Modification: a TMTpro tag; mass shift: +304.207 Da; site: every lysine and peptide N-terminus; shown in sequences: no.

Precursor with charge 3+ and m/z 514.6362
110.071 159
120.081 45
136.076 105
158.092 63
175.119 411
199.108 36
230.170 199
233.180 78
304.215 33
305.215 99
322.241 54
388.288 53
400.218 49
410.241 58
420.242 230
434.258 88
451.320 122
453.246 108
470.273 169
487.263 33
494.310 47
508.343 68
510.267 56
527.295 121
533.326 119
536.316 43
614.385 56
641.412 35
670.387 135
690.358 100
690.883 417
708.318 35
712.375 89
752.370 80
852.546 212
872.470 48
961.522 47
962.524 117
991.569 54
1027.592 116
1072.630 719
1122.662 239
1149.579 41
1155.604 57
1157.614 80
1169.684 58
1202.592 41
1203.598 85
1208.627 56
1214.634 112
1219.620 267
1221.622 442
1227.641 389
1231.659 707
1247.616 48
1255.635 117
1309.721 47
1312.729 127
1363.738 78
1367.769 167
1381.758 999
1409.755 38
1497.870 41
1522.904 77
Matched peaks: 1072.630 b4 | 175.119 y1 | 1122.662 y7 | 420.242 b1 | 852.546 b2 | 470.273 y4 | 527.295 y5 | 453.246 y4-NH3 | 136.076 immonium Y | 690.358 y6 | 305.215 intact tag | 158.092 y1-NH3 | 1169.684 b5 | 510.267 y5-NH3
Proposed peptide: DKYGPPTR [confident]
Modifications: only the fixed ones
Elemental formula: C57[13C]14H114N14[15N]4O19
Intensity explained: 29%
Bond coverage: 6 of 7
Protein's organism: Mus musculus
Observed mass: 1540.887 Da

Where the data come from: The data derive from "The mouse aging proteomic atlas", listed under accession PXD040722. The material is from Mus musculus. The sample: strain: C57BL/6J; genotype: wild type; mixed in run: ages 6, 15, 24 and 30 months. The protease here was trypsin. Recorded on Orbitrap Fusion Lumos.